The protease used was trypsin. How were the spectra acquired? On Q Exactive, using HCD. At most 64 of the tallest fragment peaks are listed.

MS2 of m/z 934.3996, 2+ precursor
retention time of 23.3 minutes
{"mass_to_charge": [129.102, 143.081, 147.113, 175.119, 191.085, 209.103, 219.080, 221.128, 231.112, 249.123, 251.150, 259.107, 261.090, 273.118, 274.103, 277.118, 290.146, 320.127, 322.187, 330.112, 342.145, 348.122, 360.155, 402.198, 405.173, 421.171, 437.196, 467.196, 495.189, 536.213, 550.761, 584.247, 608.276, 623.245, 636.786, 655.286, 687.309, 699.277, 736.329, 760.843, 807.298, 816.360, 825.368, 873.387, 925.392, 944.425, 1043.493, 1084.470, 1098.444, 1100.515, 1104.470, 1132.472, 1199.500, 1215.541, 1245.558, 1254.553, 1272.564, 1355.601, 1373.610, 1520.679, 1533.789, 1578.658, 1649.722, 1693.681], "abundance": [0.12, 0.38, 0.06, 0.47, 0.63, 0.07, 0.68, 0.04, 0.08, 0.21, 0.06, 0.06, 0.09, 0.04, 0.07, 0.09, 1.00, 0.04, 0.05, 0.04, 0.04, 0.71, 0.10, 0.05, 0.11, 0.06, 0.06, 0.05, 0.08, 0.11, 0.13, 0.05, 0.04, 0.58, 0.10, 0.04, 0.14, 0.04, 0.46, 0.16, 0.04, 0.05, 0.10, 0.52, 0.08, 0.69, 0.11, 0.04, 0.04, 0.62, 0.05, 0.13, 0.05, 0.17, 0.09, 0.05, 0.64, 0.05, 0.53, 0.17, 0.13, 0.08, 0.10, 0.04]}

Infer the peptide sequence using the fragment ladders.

The precursor ion (m/z 934.3996, charge 2+) has a neutral mass of 1866.785 Da.

Starting from water plus a proton (19.018), the y series reads from the C-terminus:
y1 175.119: +156.101 = R
y2 290.146: +115.027 = D
y3 405.173: +115.027 = D
y4 536.213: +131.040 = M
y5 623.245: +87.032 = S
y6 736.329: +113.084 = L/I
y7 873.387: +137.058 = H
y8 944.425: +71.038 = A
y9 1043.493: +99.068 = V
y10 1100.515: +57.022 = G
y11 1215.541: +115.026 = D
y12 1272.564: +57.023 = G
y13 1373.610: +101.046 = T
y14 1520.679: +147.069 = F
y15 1649.722: +129.043 = E
The whole peptide (MH+) lies 218.07 above the last y ion, matching a gap, perhaps A + M(+15.99), or M + S

b series from the N-terminal end, starting value H+ (1.007):
b2 219.080: +218.073 = a gap, perhaps A + M(+15.99), or M + S
b3 348.122: +129.042 = E
b4 495.189: +147.067 = F
b 1132.472: +637.283 = a stretch that the mass alone does not identify
b 1245.558: +113.086 = L/I
b 1578.658: +333.100 = a gap, perhaps M(+15.99) + W
b 1693.681: +115.023 = D
What remains between the final b ion and the whole peptide (MH+, less water)? 156.10 = R

Reading, N- to C-terminus: [218.073 Da]EFTGDGVAHLSMDDR (unresolved stretches are given as masses). L stands for leucine or isoleucine, which have the same mass.

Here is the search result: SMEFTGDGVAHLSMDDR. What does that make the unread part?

- SM: calculated 218.073, observed 218.073
Its calculated mass is 1866.788 Da, and the precursor gives 1866.785.

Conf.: 0.99
Matched peaks: 290.146 (y2); 348.122 (b3); 944.425 (y8); 219.080 (b2); 1272.564 (y12); 191.085 (a2); 1100.515 (y10); 623.245 (y5); 1373.610 (y13); 873.387 (y7); 175.119 (y1); 736.329 (y6); 249.123 (FT internal); 1520.679 (y14); 1215.541 (y11); 760.843 (y14^2+); 687.309 (y13^2+); 1132.472 (b11); 550.761 (y10^2+); 536.213 (y4); 1043.493 (y9); 405.173 (y3); 636.786 (y12^2+); 1649.722 (y15); 825.368 (y15^2+); 277.118 (EF internal); 261.090 (ME internal); 1245.558 (b12); 495.189 (b4); 231.112 (FT-18 internal); 1578.658 (b15); 925.392 (precursor-18^2+); 209.103 (AH internal); 274.103 (TGD internal); 251.150 (HL internal); 421.171 (FTGD internal); 259.107 (EF-18 internal); 816.360 (y15-18^2+); 1254.553 (y12-18); 467.196 (a4); 1355.601 (y13-18); 1104.470 (a11); 322.187 (AHL internal); 330.112 (b3-18); 608.276 (y11^2+); 320.127 (a3); 221.128 (FT-28 internal); 807.298 (b8-18); 273.118 (y2-17); 1693.681 (b16)